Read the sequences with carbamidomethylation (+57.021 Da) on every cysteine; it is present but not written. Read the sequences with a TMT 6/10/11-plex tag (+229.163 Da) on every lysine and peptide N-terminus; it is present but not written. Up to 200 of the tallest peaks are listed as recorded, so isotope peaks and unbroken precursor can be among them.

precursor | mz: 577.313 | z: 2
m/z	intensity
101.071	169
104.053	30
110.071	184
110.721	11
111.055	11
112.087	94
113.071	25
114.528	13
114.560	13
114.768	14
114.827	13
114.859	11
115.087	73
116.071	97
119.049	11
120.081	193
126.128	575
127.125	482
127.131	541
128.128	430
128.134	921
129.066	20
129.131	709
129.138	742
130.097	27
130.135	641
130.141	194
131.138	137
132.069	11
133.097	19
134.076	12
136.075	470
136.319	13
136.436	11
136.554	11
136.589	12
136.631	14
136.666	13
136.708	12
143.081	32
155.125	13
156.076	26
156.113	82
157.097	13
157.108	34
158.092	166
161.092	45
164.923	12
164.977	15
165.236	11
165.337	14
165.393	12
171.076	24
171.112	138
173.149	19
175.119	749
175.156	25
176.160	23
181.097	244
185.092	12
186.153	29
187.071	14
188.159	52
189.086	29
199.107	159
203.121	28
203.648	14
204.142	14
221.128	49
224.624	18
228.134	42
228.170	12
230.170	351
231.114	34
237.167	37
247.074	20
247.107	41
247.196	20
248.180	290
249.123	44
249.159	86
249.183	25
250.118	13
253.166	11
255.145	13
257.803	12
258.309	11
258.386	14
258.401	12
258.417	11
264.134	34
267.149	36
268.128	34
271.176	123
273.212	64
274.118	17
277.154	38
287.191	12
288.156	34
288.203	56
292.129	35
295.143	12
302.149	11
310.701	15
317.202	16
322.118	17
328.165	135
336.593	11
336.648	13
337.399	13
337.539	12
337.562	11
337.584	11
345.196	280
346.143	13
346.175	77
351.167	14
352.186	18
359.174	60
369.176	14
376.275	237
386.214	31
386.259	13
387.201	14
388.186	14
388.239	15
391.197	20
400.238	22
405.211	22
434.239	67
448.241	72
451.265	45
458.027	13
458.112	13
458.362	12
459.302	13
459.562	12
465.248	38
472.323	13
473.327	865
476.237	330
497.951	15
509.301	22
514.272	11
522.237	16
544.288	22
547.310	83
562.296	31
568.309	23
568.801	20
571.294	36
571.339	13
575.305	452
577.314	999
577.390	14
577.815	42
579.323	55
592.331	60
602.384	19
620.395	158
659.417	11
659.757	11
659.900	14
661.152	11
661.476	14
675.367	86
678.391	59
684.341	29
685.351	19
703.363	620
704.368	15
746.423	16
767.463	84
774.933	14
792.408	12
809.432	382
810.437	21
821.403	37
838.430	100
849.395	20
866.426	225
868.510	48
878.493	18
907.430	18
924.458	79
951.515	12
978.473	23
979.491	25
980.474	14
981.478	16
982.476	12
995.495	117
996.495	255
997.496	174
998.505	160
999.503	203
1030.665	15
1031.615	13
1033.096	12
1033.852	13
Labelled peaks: 175.119 (y1), 288.203 (y2), 451.265 (y3), 579.323 (y4), 678.391 (y5), 809.432 (y6), 345.196 (b1), 476.237 (b2), 575.305 (b3), 703.363 (b4), 866.426 (b5), 157.108 (y1-H2O), 158.092 (y1-NH3), 271.176 (y2-NH3), 434.239 (y3-NH3), 562.296 (y4-NH3), 792.408 (y6-NH3), 849.395 (b5-NH3), 317.202 (a1), 448.241 (a2), 547.310 (a3), 675.367 (a4), 838.430 (a5), 568.309 (precursor-H2O^2), 568.801 (precursor-NH3^2), 577.314 (precursor^2), 203.121 (internal-MV-CO), 228.134 (internal-VQ), 231.114 (internal-MV), 249.159 (internal-YL-CO), 264.134 (internal-QY-CO), 277.154 (internal-YL), 292.129 (internal-QY), 359.174 (internal-MVQ), 391.197 (internal-VQY), 405.211 (internal-QYL), 522.237 (internal-MVQY), 101.071 (imm Q), 104.053 (imm M), 112.087 (imm R-NH3), 136.075 (imm Y), 230.170 (whole tag), 126.128 (tag reporter), 127.125 (tag reporter), 127.131 (tag reporter), 128.128 (tag reporter), 128.134 (tag reporter), 129.131 (tag reporter), 129.138 (tag reporter), 130.135 (tag reporter), 130.141 (tag reporter), 131.138 (tag reporter), 577.815 (precursor^2 iso1), 704.368 (b4 iso1), 810.437 (y6 iso1)
Proposed peptides: {"DMVQYLR": "99%"}
PTMs: only the fixed ones; Chemical formula: C48[13C]4H85N12[15N]O14S; Intensity explained: 66%; Cleavages seen: 6 of 6; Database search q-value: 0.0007; Source protein: Isoamyl acetate-hydrolyzing esterase 1 homolog (Iah1, Q9DB29); Taxon: Mus musculus; Measured neutral mass: 1152.611 Da; Residues whose order the peaks leave open: none

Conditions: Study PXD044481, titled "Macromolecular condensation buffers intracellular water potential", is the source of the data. This one is from Mus musculus. Digestion: trypsin. The instrument was Q Exactive, and the fragmentation method was HCD.